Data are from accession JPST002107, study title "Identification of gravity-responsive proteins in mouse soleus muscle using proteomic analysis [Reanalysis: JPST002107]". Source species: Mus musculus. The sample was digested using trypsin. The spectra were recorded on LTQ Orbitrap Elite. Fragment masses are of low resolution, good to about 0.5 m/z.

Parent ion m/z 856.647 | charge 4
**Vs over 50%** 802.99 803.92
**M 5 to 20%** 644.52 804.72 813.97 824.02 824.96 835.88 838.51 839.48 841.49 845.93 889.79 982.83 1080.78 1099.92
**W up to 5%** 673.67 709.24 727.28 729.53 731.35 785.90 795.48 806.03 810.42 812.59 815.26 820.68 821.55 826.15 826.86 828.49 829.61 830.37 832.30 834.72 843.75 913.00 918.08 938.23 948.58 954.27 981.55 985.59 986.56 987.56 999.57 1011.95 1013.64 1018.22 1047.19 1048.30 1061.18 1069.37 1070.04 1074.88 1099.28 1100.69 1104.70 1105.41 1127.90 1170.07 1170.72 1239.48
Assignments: 985.59: y8; 948.58: b8
Peptide: (+57.02)-KPFGNSLFHMEDGEPYC(+57.02)EKDYINLFSTK, probability 0.10; else K(+57.02)PFGNSLFHMEDGEPYC(+57.02)EKDYINLFSTK, probability 0.10; else KPFGNSLFH(+57.02)MEDGEPYC(+57.02)EKDYINLFSTK, probability 0.05
These differ only in where the modification sits.
Neutral mass: 3422.559 Da